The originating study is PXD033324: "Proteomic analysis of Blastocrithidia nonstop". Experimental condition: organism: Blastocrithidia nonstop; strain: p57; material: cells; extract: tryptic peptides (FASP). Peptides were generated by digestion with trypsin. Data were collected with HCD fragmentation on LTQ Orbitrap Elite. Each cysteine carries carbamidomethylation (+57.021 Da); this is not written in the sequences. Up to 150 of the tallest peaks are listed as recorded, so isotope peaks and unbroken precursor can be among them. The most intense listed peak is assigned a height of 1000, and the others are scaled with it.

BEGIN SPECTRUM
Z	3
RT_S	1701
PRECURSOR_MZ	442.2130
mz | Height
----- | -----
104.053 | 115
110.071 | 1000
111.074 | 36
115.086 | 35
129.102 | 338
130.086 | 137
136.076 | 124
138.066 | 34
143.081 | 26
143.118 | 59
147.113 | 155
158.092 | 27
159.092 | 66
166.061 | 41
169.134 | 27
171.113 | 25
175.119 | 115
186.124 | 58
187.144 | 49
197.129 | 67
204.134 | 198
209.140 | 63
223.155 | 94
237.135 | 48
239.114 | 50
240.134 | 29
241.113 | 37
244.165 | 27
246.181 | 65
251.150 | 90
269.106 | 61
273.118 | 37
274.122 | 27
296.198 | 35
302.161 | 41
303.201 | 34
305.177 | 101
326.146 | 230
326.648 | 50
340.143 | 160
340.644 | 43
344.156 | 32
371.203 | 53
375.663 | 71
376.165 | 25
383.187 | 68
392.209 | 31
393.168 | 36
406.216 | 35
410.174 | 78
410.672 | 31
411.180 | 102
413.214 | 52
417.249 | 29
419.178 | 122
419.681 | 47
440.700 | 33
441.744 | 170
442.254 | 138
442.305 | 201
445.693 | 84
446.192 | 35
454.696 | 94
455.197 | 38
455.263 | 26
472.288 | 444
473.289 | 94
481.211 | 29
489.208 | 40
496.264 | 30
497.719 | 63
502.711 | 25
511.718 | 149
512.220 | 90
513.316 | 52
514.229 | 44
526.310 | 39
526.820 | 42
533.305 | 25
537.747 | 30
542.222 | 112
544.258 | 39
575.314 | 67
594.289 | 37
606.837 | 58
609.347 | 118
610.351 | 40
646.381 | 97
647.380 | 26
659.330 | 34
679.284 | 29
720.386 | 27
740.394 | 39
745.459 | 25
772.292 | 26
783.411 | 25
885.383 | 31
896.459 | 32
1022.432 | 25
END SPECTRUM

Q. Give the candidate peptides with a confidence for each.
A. HLCMHASANVGK, very strong, 99%

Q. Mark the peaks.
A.
m/z 104.053: imm M
m/z 110.071: imm H
m/z 111.074: imm H isotope
m/z 129.102: y(1)-H2O
m/z 130.086: y(1)-NH3
m/z 147.113: y(1)
m/z 186.124: y(2)-H2O
m/z 204.134: y(2)
m/z 223.155: a(2)
m/z 241.113: int MH-CO
m/z 251.150: b(2)
m/z 269.106: int MH
m/z 273.118: int SAN
m/z 274.122: int LC
m/z 303.201: y(3)
m/z 340.143: b(5)(2+)
m/z 340.644: b(5)(2+) isotope
m/z 344.156: int ASAN
m/z 375.663: b(6)(2+)
m/z 376.165: b(6)(2+) isotope
m/z 383.187: a(3)
m/z 392.209: y(8)(2+)
m/z 393.168: b(3)-H2O
m/z 410.174: b(7)-H2O(2+)
m/z 410.672: b(7)-H2O(2+) isotope
m/z 411.180: b(3)
m/z 417.249: y(4)
m/z 419.178: b(7)(2+)
m/z 419.681: b(7)(2+) isotope
m/z 445.693: b(8)-H2O(2+)
m/z 446.192: b(8)-H2O(2+) isotope
m/z 454.696: b(8)(2+)
m/z 455.197: b(8)(2+) isotope
m/z 502.711: b(9)-H2O(2+)
m/z 511.718: b(9)(2+)
m/z 512.220: b(9)(2+) isotope
m/z 514.229: a(4)
m/z 537.747: y(10)(2+)
m/z 542.222: b(4)
m/z 575.314: y(6)
m/z 594.289: y(11)(2+)
m/z 679.284: b(5)
m/z 783.411: y(8)
m/z 1022.432: b(9)

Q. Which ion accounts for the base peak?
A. The annotation at m/z 110.071 is imm H, which stands for the immonium ion of histidine.